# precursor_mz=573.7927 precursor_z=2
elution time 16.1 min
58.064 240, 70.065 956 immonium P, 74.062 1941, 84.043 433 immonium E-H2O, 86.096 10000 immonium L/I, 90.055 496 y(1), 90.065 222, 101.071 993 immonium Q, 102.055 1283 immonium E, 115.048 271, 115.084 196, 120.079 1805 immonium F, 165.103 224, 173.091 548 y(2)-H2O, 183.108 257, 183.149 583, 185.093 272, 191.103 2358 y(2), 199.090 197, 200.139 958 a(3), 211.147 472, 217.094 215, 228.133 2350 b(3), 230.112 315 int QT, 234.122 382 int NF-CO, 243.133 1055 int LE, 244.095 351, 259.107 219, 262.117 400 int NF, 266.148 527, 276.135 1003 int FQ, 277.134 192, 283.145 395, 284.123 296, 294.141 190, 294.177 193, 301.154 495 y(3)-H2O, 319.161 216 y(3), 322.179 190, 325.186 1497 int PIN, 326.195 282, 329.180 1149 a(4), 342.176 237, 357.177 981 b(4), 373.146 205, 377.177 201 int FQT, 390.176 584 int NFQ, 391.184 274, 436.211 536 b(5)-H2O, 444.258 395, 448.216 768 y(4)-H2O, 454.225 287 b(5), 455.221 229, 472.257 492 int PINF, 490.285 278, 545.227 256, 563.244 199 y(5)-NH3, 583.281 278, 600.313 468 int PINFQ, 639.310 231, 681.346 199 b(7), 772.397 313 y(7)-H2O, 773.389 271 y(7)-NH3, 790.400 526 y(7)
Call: GGLEPINFQTA (0.99)
PTMs: none
Chemical formula: C51H79N13O17
Theoretical neutral mass: 1145.5717 Da
Mass error: -0.7 ppm
Share of listed intensity explained: 77%
Backbone bonds with an ion: 7 of 10
Termini: one end was not made by the enzyme
Order not fixed by the main ion series: G1-L3, I6-N7

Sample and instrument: Proteolytic enzyme: trypsin. MS used: 6550 iFunnel Q-TOF LC/MS.